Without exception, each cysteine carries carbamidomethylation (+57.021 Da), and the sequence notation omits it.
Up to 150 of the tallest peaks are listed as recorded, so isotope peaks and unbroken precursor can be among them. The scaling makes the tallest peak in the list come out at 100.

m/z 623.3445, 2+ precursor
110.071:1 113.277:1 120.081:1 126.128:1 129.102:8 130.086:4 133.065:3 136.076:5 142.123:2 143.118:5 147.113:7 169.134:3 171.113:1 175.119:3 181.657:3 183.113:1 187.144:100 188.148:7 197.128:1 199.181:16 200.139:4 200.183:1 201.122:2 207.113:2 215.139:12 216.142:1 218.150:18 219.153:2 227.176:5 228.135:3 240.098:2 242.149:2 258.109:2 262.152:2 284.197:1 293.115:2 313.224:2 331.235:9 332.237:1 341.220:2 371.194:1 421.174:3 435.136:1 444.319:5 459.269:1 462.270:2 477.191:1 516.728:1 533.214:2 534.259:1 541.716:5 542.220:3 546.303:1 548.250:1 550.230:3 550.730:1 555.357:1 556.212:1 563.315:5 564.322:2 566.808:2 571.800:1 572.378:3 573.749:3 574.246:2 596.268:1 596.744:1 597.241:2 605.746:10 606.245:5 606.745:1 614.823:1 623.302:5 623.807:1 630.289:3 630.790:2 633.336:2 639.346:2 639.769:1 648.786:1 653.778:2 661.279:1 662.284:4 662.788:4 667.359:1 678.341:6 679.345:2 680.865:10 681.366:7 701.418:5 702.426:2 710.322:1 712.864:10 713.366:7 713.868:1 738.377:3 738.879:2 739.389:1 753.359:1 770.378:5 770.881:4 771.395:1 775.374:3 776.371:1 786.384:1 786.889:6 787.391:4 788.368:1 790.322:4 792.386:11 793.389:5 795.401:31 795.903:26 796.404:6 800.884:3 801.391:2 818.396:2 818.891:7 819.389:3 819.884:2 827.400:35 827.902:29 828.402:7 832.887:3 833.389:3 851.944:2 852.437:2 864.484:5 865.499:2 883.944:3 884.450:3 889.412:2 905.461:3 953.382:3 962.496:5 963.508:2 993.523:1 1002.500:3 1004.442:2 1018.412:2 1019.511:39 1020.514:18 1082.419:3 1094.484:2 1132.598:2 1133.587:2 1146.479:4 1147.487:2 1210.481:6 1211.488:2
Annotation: 175.119 = y1 +R; 262.152 = y2 +S; 462.270 = y4 +SL; 563.315 = y5 +T; 678.341 = y6 +D; 792.386 = y7 +N; 905.461 = y8 +L; 962.496 = y9 +G; 1019.511 = y10 +G; 1132.598 = y11 +L; 566.808 = y11++; 227.176 = b2 +LL; 284.197 = b3 +G; 341.220 = b4 +G; 1002.500 = y10-NH3; 199.181 = a2; 313.224 = a4; 614.823 = prec-NH3++; 228.135 = internal LGG; 200.183 = a2 iso1; 564.322 = y5 iso1; 679.345 = y6 iso1; 793.389 = y7 iso1; 1020.514 = y10 iso1
Proposed peptides:
- LLGGLNDTSLSR, 0.99
Modified residues: none | Monoisotopic mass: 1244.6725 Da | Intensity explained: 19% | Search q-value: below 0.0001 | From protein: Phospholipase C C (plcC, P9WIB1) | Position in protein: 249-260 | Taxon: Mycobacterium tuberculosis
Apparently also in the isolation window: TLNDM[Oxidation]RQEYEQLIAK, 3+, precursor 623.31. Ions: 147.113 = y1; 215.139 = b2; 218.150 = y2; 331.235 = y3; 444.319 = y4; 572.378 = y5; 701.418 = y6; 864.484 = y7; 993.523 = y8; 1004.442 = b8

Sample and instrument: This one is from Mycobacterium tuberculosis H37Rv. Digestion: trypsin. Which instrument? Orbitrap Eclipse.